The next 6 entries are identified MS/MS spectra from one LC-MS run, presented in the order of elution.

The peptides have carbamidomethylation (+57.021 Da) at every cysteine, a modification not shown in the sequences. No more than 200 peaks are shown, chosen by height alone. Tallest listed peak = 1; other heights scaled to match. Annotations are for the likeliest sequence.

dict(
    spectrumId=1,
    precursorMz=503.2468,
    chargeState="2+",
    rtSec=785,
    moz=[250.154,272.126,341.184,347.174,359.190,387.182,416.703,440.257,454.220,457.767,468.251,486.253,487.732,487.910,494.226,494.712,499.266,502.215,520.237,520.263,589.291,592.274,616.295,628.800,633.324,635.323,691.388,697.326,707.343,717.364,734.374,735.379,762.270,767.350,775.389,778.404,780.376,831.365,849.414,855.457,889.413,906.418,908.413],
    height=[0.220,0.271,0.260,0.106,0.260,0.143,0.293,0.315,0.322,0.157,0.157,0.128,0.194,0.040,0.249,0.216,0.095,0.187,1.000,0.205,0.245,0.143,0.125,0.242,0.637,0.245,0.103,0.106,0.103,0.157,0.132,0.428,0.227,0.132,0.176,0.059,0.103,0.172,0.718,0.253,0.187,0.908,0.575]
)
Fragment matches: 520.237 = y4, 633.324 = y5, 734.374 = y6, 906.418 = y8, 272.126 = b3, 486.253 = b5, 831.365 = b8, 616.295 = y5-NH3, 468.251 = b5-H2O
Match: VGDTITEDR
Assignment confidence: secure, 99%
Competing matches: none found
PTMs: none
Share of listed intensity explained: 32%
Bond coverage: 5 of 8
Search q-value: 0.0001
Organism: Brucella abortus
Neutral mass: 1004.479 Da

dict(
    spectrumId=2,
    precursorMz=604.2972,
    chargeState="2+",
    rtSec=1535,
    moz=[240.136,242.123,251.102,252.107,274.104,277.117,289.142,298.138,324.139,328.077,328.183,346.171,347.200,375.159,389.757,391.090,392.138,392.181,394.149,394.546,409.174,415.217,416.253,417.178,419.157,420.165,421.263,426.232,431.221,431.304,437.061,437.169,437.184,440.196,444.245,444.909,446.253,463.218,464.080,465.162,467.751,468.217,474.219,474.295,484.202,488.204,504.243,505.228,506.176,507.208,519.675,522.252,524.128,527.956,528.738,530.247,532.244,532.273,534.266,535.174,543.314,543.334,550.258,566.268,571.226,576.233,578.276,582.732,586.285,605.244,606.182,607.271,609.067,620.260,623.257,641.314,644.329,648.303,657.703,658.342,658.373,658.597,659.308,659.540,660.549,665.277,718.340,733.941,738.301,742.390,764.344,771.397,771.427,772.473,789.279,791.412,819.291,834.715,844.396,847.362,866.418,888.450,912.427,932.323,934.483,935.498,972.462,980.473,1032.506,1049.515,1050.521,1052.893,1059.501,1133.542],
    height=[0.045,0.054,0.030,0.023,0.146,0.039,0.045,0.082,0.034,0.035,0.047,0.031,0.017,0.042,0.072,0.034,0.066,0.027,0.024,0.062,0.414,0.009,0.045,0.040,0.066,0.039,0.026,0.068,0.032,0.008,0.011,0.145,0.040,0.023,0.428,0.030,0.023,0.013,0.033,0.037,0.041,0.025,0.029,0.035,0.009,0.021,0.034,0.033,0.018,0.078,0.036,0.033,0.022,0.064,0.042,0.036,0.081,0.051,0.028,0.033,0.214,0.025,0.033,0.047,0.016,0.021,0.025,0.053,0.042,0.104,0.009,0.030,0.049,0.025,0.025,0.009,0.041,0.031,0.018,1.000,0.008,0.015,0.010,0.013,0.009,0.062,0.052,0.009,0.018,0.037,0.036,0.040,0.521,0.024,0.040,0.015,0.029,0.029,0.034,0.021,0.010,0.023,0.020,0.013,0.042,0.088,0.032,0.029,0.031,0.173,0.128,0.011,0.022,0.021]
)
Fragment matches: 444.245 = y4, 543.314 = y5, 658.342 = y6, 771.427 = y7, 934.483 = y8, 467.751 = y8 2+, 1049.515 = y9, 274.104 = b3, 437.169 = b4, 550.258 = b5, 665.277 = b6, 764.344 = b7, 426.232 = y4-H2O, 641.314 = y6-NH3, 419.157 = b4-H2O, 532.244 = b5-H2O, 409.174 = a4, 298.138 = internal PAE, 392.181 = internal DYI, 463.218 = internal ADYI, 507.208 = internal DYID, 1050.521 = y9 isotope
Match: SADYIDVPAEK
Assignment confidence: secure, 99%
Competing matches: none found
PTMs: none
Share of listed intensity explained: 57%
Bond coverage: 6 of 10
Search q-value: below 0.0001
Organism: Brucella abortus
Neutral mass: 1206.580 Da

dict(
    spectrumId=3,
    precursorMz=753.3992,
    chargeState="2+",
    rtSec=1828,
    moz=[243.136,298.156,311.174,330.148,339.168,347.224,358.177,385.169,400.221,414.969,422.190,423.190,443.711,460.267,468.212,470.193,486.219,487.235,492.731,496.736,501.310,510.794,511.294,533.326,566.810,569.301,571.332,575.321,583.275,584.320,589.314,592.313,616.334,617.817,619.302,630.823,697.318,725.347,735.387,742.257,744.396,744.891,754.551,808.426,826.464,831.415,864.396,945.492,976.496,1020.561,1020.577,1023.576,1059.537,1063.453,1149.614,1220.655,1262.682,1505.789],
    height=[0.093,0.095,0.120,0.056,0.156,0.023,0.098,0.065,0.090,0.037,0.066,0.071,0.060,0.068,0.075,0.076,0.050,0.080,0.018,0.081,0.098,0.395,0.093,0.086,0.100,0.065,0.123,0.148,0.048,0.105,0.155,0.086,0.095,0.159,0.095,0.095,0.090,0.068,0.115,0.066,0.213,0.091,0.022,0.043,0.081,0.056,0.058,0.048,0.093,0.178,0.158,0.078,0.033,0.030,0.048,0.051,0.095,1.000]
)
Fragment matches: 460.267 = y3, 1020.577 = y8, 510.794 = y8 2+, 1149.614 = y9, 575.321 = y9 2+, 1262.682 = y10, 486.219 = b4, 583.275 = b5, 566.810 = y9-NH3 2+, 339.168 = b3-H2O, 468.212 = b4-H2O, 744.396 = precursor-H2O 2+, 1505.789 = precursor, 511.294 = y8 2+ isotope
Match: ENLEPVQHVWVR
Assignment confidence: probable, 90%
Competing matches: none found
PTMs: none
Share of listed intensity explained: 43%
Bond coverage: 5 of 11
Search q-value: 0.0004
Organism: Brucella abortus
Neutral mass: 1504.784 Da

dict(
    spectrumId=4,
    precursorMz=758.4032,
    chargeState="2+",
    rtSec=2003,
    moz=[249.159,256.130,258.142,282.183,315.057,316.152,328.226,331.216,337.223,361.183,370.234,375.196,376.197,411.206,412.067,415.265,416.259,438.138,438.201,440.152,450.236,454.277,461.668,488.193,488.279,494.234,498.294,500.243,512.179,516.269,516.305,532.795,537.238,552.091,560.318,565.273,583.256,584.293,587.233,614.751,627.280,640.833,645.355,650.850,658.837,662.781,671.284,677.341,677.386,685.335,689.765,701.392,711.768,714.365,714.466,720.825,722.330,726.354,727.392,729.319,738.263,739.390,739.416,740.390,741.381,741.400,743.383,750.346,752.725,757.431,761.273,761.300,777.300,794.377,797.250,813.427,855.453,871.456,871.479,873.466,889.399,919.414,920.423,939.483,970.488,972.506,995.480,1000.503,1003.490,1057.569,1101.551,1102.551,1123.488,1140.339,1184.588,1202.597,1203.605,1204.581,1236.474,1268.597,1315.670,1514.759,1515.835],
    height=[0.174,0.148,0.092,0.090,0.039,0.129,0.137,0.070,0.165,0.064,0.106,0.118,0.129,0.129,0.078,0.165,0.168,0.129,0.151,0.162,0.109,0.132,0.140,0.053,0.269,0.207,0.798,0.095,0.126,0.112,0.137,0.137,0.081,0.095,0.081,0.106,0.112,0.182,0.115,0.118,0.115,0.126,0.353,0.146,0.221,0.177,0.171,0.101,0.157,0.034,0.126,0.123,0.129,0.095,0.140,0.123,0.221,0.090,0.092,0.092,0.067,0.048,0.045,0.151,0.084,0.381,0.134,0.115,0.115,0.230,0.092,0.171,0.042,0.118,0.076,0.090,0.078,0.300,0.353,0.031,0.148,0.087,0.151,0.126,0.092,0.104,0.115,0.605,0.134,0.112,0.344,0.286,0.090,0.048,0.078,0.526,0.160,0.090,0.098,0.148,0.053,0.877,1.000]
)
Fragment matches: 375.196 = y3, 488.279 = y4, 871.456 = y8, 1000.503 = y9, 1101.551 = y10, 1202.597 = y11, 1315.670 = y12, 516.305 = b5, 645.355 = b6, 739.416 = y7-H2O, 740.390 = y7-NH3, 1184.588 = y11-H2O, 498.294 = b5-H2O, 741.381 = b7-H2O, 939.483 = b9-H2O, 1102.551 = y10 isotope, 1203.605 = y11 isotope
Match: SLITTENPTALAER
Assignment confidence: secure, 99%
Competing matches: none found
PTMs: none
Share of listed intensity explained: 27%
Bond coverage: 7 of 13
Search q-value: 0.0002
Organism: Brucella abortus
Neutral mass: 1514.792 Da

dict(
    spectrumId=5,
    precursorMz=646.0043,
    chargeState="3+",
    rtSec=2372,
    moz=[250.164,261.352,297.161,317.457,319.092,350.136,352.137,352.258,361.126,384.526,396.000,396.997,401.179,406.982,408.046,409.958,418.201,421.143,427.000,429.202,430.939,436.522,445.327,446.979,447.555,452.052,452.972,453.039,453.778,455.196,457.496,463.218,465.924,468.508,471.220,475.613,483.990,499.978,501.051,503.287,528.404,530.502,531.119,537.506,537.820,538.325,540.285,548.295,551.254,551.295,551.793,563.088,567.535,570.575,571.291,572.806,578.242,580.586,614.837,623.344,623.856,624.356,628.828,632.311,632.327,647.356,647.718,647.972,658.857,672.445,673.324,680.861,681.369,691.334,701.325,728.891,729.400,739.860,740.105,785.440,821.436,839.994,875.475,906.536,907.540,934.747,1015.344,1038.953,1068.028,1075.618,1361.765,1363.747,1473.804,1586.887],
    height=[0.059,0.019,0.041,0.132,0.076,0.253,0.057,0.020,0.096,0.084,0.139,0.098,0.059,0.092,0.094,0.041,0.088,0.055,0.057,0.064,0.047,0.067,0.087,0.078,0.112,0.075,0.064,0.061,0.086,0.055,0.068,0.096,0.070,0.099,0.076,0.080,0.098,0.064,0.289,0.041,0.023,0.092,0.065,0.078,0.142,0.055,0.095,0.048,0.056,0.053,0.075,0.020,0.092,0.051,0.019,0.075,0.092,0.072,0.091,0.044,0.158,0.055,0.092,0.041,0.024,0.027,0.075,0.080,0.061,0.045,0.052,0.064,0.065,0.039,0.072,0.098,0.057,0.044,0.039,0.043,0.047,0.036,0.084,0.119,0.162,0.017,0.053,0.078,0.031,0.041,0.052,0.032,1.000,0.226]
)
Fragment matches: 906.536 = y8, 453.778 = y8 2+, 537.820 = y10 2+, 623.344 = y12 2+, 680.861 = y13 2+, 1473.804 = y14, 1586.887 = y15, 875.475 = y16 2+, 350.136 = b3, 463.218 = b4, 691.334 = b6, 614.837 = y12-NH3 2+, 728.891 = y14-NH3 2+, 785.440 = y15-NH3 2+, 673.324 = b6-H2O, 538.325 = y10 2+ isotope
Match: GEYILDGNPAPHDILAIK
Assignment confidence: probable, 90%
Competing matches: none found
PTMs: none
Share of listed intensity explained: 32%
Bond coverage: 7 of 17
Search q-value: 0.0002
Organism: Brucella abortus
Neutral mass: 1934.991 Da

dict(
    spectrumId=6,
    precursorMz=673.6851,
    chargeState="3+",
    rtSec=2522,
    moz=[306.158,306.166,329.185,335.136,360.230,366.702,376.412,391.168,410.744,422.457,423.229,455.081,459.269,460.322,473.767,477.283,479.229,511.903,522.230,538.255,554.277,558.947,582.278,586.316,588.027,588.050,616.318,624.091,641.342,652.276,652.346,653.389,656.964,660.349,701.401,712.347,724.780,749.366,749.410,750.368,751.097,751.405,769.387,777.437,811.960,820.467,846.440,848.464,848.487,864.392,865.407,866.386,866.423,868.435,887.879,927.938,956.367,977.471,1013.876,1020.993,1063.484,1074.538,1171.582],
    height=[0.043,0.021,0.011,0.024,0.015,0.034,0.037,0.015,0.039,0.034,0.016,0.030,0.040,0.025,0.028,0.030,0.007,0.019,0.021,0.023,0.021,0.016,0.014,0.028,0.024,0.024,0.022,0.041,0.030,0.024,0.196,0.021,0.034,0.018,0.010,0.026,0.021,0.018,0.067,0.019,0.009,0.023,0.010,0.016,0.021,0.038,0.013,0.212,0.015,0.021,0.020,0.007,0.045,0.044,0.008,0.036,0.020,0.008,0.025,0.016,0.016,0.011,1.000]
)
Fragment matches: 306.158 = y2, 749.366 = y6, 864.392 = y7, 977.471 = y8, 1074.538 = y9, 1171.582 = y10, 652.346 = b6, 749.410 = b7, 848.464 = b8, 329.185 = internal SLQ, 423.229 = internal PPID
Match: VKGGYFPVPPIDSLQDMR
Assignment confidence: probable, 90%
Competing matches: none found
PTMs: none
Share of listed intensity explained: 57%
Bond coverage: 8 of 17
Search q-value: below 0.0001
Organism: Brucella abortus
Neutral mass: 2018.033 Da

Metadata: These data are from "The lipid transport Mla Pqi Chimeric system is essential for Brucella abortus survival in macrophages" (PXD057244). Source organism: Brucella abortus. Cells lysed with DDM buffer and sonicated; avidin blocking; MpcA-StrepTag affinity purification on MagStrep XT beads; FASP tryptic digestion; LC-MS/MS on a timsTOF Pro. Conditions of this sample: material: cell lysate; extract: Strep-tag affinity pull-down of MpcA (MagStrep XT beads). Digestion protease: trypsin. Measured on timsTOF Pro.